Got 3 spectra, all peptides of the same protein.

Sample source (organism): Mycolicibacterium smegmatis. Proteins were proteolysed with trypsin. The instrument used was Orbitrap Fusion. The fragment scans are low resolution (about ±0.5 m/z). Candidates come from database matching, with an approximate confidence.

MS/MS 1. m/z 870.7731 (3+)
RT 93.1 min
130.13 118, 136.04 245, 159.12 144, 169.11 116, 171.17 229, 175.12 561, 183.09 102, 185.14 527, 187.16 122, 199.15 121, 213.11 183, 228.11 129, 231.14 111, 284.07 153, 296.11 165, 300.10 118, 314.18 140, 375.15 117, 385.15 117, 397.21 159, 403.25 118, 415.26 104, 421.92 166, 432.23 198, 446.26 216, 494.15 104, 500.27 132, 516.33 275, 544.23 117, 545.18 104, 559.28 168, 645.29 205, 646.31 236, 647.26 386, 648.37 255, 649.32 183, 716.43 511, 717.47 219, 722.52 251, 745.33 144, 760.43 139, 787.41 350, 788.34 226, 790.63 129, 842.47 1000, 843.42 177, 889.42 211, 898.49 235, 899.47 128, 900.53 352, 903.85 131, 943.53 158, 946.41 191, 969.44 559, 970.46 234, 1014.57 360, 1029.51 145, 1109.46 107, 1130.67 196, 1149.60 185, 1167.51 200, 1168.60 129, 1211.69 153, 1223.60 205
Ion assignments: b2 171.17; y1 175.12; b3 300.10; y3 403.25; b5 494.15; y4 516.33; y5 645.29; y6 716.43; y6 iso1 717.47; y13^2+ 722.52; y7 787.41; y7 iso1 788.34; b9 898.49; b9 iso1 899.47; y8 900.53; b10 969.44; b10 iso1 970.46; y9 1029.51; y10 1130.67; b12-H2O 1149.60; b12 1167.51; b12 iso1 1168.60
Putative IDs:
- VAEHGLSFGAPTPSETELAAEIIDR [high]

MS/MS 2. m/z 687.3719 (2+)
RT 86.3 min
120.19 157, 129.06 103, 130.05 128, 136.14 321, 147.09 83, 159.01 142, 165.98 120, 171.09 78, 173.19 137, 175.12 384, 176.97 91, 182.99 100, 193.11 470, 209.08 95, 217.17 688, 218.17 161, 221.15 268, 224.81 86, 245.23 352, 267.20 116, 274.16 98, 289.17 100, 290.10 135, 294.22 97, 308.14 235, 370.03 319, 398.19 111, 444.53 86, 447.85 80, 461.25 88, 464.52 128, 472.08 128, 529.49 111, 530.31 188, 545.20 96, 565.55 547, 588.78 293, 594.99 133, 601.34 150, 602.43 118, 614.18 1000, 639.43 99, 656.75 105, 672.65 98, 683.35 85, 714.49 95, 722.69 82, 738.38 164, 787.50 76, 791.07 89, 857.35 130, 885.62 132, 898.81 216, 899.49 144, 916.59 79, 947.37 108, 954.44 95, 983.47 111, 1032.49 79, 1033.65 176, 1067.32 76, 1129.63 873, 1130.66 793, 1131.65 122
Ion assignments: y1 175.12; a2 217.17; b2 245.23; y6^2+ 370.03; a4 461.25; y4 530.31; y9^2+ 565.55; y5 601.34; y10^2+ 614.18; y6 738.38; y7 885.62; y8 1032.49; y9 1129.63
Putative IDs:
- FPPFFHALLER [high]

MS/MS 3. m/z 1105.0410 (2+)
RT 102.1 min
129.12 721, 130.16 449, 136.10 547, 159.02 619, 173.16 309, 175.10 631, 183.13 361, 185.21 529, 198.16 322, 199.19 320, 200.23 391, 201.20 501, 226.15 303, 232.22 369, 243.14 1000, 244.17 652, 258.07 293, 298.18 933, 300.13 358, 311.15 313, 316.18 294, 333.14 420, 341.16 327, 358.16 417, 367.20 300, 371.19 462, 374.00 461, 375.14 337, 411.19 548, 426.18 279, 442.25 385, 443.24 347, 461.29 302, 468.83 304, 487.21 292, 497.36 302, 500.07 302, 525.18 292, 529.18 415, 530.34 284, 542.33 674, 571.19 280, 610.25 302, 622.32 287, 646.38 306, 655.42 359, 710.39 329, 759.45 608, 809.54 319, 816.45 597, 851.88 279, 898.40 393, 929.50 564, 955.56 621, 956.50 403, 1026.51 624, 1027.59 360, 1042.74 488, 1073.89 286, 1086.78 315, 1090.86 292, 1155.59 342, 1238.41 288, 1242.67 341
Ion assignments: b2 129.12; b3-NH3 226.15; b3 243.14; b5 487.21; y11^2+ 571.19; y6 622.32; y7 759.45; b16^2+ 851.88; y9 955.56; y9 iso1 956.50; y10 1026.51; y10 iso1 1027.59; y12 1242.67
Putative IDs:
- AGNMLSVFFTDAPVHDFAAAK [high]

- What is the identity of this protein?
  Glutamate-1-semialdehyde 2,1-aminomutase (hemL, A0QR33).

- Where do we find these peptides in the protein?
  VAEHGLSFGAPTPSETELAAEIIDR (96-120), AGNMLSVFFTDAPVHDFAAAK (368-388), FPPFFHALLER (395-405).

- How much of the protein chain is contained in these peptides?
  covered=57; length=451 residues; coverage=13%